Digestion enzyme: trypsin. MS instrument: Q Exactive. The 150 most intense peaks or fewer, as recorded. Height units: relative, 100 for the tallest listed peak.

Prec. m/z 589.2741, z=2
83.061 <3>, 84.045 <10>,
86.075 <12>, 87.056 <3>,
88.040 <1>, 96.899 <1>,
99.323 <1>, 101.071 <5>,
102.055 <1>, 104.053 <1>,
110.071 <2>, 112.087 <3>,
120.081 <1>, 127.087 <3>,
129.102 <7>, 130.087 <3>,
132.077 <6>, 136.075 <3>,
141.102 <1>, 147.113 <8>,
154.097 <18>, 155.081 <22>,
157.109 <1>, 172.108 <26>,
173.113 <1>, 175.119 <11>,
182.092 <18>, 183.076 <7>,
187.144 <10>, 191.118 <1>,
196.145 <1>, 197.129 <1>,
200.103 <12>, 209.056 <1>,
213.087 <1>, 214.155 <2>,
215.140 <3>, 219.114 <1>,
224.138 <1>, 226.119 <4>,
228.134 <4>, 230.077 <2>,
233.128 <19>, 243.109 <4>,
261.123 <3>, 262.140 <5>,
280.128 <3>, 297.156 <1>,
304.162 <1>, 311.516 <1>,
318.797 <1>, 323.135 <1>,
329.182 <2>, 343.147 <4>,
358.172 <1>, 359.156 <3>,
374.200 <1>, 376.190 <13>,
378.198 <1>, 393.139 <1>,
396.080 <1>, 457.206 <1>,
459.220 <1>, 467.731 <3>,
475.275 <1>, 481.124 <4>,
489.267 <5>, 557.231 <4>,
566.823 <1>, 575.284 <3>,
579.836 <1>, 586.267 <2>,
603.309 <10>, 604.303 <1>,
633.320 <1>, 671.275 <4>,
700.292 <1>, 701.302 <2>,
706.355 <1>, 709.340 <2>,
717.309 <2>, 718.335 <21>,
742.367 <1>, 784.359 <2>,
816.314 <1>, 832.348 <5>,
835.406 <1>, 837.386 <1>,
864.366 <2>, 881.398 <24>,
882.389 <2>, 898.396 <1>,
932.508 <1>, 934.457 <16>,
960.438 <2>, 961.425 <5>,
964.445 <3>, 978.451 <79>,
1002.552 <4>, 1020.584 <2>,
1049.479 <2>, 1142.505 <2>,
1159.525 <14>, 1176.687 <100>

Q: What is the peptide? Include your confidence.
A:
- QAPYDNLNDK	90%

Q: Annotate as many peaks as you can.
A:
978.451 y8
172.108 a2
881.398 y7
718.335 y6
233.128 internal PY-CO
182.092 b2-H2O
200.103 b2
603.309 y5
84.045 immonium Q-NH3
147.113 y1
183.076 b2-NH3
129.102 y1-H2O
101.071 a1
262.140 y2
489.267 y4
961.425 y8-NH3
557.231 b5-H2O
228.134 internal NL
671.275 b6-H2O
261.123 internal PY
280.128 b3-NH3
87.056 immonium N
136.075 immonium Y
130.087 y1-NH3
359.156 y3-NH3
701.302 y6-NH3
864.366 y7-NH3
230.077 internal DN
784.359 b7-H2O
1049.479 y9
960.438 y8-H2O
393.139 internal YDN
898.396 b8-H2O
88.040 immonium D
457.206 internal DNLN
358.172 y3-H2O
173.113 a2+i
297.156 b3

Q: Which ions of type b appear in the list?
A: b2 and b3.

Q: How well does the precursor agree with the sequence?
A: m/z calculated: 589.2778. Resulting error: -6.3 ppm.